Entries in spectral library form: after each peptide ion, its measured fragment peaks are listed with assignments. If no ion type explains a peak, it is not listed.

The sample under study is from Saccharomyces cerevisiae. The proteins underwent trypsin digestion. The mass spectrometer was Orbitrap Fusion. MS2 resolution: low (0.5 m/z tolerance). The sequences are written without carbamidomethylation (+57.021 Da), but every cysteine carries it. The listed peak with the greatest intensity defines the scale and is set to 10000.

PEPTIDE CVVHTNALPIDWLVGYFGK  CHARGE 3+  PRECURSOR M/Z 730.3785
351.22, 1569 <y3>
359.25, 787 <b3>
448.28, 2145 <b8++>
514.29, 4818 <y4>
515.31, 2174 <y4 13C>
571.27, 5713 <y5>
572.32, 2813 <y5 13C>
648.08, 10000 <y11++>
670.43, 6416 <y6>
760.61, 2849 <b13++>
782.46, 4100 <b7>
810.02, 4441 <b14++>
838.54, 2415 <b15++ or y15-H2O++>
895.54, 7128 <b8>
896.55, 5187 <b8 13C>
920.21, 2505 <b16++>
969.54, 1304 <y8>
970.62, 1027 <y8 13C>
975.57, 1008 <b9-NH3>
993.82, 2586 <b17++>
1294.79, 2856 <y11>
1295.89, 1845 <y11 13C>
Chance of being right: 99%